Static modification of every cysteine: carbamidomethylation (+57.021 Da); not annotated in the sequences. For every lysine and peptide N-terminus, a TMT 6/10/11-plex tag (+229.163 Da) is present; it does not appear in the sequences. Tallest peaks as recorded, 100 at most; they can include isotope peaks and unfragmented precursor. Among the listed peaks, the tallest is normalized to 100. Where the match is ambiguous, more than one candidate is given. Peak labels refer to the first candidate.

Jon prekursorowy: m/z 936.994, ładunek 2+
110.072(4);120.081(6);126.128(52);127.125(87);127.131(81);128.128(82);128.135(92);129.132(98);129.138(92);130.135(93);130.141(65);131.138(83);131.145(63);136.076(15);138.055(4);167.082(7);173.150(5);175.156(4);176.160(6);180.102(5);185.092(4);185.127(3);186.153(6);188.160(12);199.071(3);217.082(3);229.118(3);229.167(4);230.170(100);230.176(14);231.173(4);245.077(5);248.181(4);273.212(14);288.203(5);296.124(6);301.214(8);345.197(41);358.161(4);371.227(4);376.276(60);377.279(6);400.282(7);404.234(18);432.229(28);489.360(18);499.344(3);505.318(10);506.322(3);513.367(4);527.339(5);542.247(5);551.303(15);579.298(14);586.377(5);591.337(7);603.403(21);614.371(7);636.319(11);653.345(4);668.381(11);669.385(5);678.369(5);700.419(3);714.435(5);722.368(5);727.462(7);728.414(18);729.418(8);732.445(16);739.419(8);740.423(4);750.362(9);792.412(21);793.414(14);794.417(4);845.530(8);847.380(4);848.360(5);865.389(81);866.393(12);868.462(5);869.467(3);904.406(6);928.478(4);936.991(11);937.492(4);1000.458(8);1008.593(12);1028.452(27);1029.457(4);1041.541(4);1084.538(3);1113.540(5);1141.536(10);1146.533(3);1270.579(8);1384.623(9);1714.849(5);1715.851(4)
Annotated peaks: [(376.276, "y1 +K"), (489.360, "y2 +L"), (603.403, "y3 +N"), (732.445, "y4 +E"), (845.530, "y5 +I"), (1008.593, "y6 +Y"), (345.197, "b1 +D"), (432.229, "b2 +S"), (579.298, "b3 +F"), (636.319, "b4 +G"), (750.362, "b5 +N"), (865.389, "b6 +D"), (1028.452, "b7 +Y"), (1141.536, "b8 +I"), (1270.579, "b9 +E"), (1384.623, "b10 +N"), (586.377, "y3-NH3"), (714.435, "y4-H2O"), (847.380, "b6-H2O"), (848.360, "b6-NH3"), (404.234, "a2"), (551.303, "a3"), (722.368, "a5"), (1000.458, "a7"), (1113.540, "a8"), (928.478, "parent-NH3²⁺"), (936.991, "parent²⁺"), (120.081, "Imm-F"), (136.076, "Imm-Y"), (230.170, "cleaved tag"), (126.128, "reporter ion"), (127.125, "reporter ion"), (127.131, "reporter ion"), (128.128, "reporter ion"), (128.135, "reporter ion"), (129.132, "reporter ion"), (129.138, "reporter ion"), (130.135, "reporter ion"), (130.141, "reporter ion"), (131.138, "reporter ion"), (131.145, "reporter ion"), (231.173, "cleaved tag+i"), (377.279, "y1+i"), (866.393, "b6+i"), (937.492, "parent²⁺+i"), (1029.457, "b7+i")]
Rank 1: DSFGNDYIENLK
Match probability: 0.99
Other possibilities: none found
Mods: only the fixed ones
Explained intensity: 82%
Cleavages seen: 11 of 11
Protein: Ribokinase (RBKS, Q9H477)
Residues: 78-89
Taxon: Homo sapiens
Neutral mass: 1871.973 Da
Probably co-isolated: M(ox)TLSNPSELDELM(ox)SEEAYEK, charge 3, m/z 936.12; its peaks: y2 505.318, b3 591.337, y3 668.381, b4 678.369, y4 739.419, b5 792.412, y5 868.462, y7 1084.538

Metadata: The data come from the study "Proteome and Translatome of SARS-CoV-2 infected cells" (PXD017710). The sample derives from Homo sapiens. Recorded for this sample: run type: fraction series; material: cells; fraction: 3. The protein sample was treated with trypsin for digestion. Mass spectrometer: Q Exactive HF. Fragmentation method: HCD.